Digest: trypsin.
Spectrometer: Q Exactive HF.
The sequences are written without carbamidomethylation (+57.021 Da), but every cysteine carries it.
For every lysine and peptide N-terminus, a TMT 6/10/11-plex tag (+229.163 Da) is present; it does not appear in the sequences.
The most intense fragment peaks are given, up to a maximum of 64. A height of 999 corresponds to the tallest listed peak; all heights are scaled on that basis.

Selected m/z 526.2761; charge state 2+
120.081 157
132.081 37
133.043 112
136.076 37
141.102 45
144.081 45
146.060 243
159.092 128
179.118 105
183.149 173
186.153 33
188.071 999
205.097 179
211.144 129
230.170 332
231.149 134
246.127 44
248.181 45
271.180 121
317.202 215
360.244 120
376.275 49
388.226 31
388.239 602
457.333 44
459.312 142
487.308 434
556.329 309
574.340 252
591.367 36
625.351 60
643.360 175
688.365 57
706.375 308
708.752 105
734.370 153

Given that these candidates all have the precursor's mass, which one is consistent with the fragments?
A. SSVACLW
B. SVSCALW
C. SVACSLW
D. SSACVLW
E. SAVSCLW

Candidate E, SAVSCLW. The matched b and y ions number 4 for A, 3 for B, 4 for C, 3 for D and 6 for E.

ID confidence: firm, 99%
Labelled peaks:
m/z 205.097: y1
m/z 317.202: b1
m/z 388.239: b2
m/z 487.308: b3
m/z 574.340: b4
m/z 734.370: b5
m/z 556.329: b4-H2O
m/z 360.244: a2
m/z 459.312: a3
m/z 706.375: a5
m/z 133.043: imm(C(cam))
m/z 159.092: imm(W)
m/z 230.170: intact tag